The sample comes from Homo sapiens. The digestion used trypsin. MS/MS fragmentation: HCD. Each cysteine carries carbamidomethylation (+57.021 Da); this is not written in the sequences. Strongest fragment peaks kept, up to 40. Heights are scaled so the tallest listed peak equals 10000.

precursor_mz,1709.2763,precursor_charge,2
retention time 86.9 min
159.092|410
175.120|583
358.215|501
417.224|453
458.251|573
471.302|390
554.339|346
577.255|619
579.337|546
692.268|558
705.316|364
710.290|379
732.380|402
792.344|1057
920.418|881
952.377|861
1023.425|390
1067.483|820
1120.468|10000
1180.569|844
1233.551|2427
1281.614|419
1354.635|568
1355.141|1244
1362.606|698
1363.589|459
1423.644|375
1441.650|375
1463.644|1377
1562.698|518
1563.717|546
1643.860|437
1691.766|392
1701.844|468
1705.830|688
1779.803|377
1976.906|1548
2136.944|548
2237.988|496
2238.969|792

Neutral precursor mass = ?
3416.538 Da, from (m/z − 1.00728) × 2.

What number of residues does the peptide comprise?
Its length is 30 residues.

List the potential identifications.
YSWSGEPLFLTCPTSEVTELPACSQCGGQR, probability 0.99

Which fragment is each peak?
175.12  y1
417.22  y4
577.26  y5
705.32  y6
792.34  y7
952.38  y8
1023.43  y9
1120.47  y10
1233.55  y11
1362.61  y12
1463.64  y13
1562.70  y14
1691.77  y15
1976.91  y18
2136.94  y19
2237.99  y20
1354.64  y24^2+
710.29  b6
920.42  b8
1067.48  b9
1180.57  b10
1281.61  b11
1441.65  b12
692.27  b6-H2O
1423.64  b12-H2O
358.22  int PLF
471.30  int PLFL
732.38  int PLFLTC
159.09  W immonium
1355.14  y24^2+ 13C

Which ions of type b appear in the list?
b6, b8, b9, b10, b11 and b12.